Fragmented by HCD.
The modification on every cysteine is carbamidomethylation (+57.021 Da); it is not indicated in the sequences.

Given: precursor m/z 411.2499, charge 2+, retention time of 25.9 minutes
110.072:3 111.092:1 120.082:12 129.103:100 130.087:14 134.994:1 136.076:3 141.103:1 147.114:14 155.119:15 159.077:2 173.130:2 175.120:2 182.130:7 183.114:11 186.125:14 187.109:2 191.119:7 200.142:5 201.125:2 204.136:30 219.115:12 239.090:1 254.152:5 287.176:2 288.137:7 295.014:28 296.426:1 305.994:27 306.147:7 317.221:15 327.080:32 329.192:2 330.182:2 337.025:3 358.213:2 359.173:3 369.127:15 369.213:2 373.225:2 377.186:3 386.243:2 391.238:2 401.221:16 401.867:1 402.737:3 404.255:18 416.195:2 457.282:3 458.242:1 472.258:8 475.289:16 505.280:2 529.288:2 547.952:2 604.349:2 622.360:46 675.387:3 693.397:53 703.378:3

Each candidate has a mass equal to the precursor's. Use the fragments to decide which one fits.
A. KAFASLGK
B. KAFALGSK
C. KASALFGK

Candidate A: KAFASLGK. How many b and y ions does each candidate match? 10 for A, 7 for B and 8 for C.

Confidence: near certain, 99%
Identified fragments: imm. F at 120.082; y1-H2O+ at 129.103; y1-NH3+ at 130.087; y1+ at 147.114; int. AS at 159.077; int. SL-CO at 173.130; b2-H2O+ at 182.130; b2-NH3+ at 183.114; y2-H2O+ at 186.125; y2-NH3+ at 187.109; int. AF-CO at 191.119; b2+ at 200.142; int. SL at 201.125; y2+ at 204.136; int. AF at 219.115; int. FAS-H2O at 288.137; int. FAS at 306.147; y3+ at 317.221; b7-H2O++ at 329.192; b3-NH3+ at 330.182; int. AFAS at 377.186; y4-H2O+ at 386.243; b4-NH3+ at 401.221; precursor-NH3++ at 402.737; y4+ at 404.255; y5-H2O+ at 457.282; y5+ at 475.289; b5+ at 505.280; y6-H2O+ at 604.349; y6+ at 622.360; b7+ at 675.387; y7+ at 693.397